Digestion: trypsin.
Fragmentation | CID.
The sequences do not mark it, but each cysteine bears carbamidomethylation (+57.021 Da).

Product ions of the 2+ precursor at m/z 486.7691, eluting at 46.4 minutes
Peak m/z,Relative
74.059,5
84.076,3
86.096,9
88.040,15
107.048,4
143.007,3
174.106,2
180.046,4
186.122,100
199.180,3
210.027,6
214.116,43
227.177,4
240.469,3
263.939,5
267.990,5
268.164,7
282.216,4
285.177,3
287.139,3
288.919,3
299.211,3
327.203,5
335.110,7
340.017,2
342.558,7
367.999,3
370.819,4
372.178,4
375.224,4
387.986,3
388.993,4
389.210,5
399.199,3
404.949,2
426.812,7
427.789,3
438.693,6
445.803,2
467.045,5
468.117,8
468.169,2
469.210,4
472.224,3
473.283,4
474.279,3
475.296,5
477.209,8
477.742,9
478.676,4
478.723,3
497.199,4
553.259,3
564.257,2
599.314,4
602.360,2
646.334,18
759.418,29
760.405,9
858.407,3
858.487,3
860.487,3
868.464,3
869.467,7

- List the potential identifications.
  NVLGDVEVK
ID confidence: probable, 90%

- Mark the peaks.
  86.096 immonium L/I, 88.040 immonium D, 186.122 a2, 214.116 b2, 299.211 a3, 327.203 b3, 375.224 y3, 646.334 y6, 759.418 y7, 858.487 y8

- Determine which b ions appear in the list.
  b2 and b3.

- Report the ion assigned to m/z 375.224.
  The m/z 375.224 peak is y3, meaning the last 3 residues (EVK), charge 1+.

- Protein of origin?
  Uncharacterized protein (HFX_0161, I3R0Z2), residues 39 to 47.